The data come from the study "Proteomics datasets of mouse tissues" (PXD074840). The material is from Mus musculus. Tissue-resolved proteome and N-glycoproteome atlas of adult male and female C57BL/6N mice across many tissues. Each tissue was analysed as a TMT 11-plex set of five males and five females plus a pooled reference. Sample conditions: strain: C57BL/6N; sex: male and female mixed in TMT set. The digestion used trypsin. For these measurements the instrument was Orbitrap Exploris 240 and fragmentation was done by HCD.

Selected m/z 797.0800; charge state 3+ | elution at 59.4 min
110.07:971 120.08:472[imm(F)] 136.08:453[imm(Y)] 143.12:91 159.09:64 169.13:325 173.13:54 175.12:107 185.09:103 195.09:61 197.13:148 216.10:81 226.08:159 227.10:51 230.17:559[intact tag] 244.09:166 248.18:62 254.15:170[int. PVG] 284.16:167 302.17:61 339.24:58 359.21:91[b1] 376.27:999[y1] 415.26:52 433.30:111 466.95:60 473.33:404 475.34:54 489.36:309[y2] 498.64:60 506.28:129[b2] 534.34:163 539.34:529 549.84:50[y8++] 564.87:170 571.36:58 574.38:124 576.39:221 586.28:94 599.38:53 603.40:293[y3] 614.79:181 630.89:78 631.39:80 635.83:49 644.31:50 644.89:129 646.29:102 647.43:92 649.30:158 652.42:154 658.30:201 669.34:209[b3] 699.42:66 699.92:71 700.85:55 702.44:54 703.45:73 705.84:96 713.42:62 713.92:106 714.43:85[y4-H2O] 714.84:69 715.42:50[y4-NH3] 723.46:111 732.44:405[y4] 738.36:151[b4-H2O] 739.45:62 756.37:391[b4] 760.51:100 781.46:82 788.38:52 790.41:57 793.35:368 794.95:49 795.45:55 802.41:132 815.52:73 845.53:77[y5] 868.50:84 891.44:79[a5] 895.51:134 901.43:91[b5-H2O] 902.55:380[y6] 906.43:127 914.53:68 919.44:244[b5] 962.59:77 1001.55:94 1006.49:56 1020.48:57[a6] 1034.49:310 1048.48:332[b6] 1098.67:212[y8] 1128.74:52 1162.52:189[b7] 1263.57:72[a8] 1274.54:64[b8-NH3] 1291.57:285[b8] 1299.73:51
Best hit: [TMT6plex]-EFYSYENEPVGIENLK[TMT6plex]
Estimated confidence: very strong
Alternatives: none in contention
PTMs: a TMT 6/10/11-plex tag on the N-terminus and a TMT 6/10/11-plex tag on K16 | Formula: C104[13C]8H167N21[15N]2O34 | Calculated mass: 2388.2255 Da | Error: -3.1 ppm | Cleavages seen: 14 of 15 | Protein: Microsomal triglyceride transfer protein large subunit (Mttp, O08601) | Residues: 134-149 | Species: Mus musculus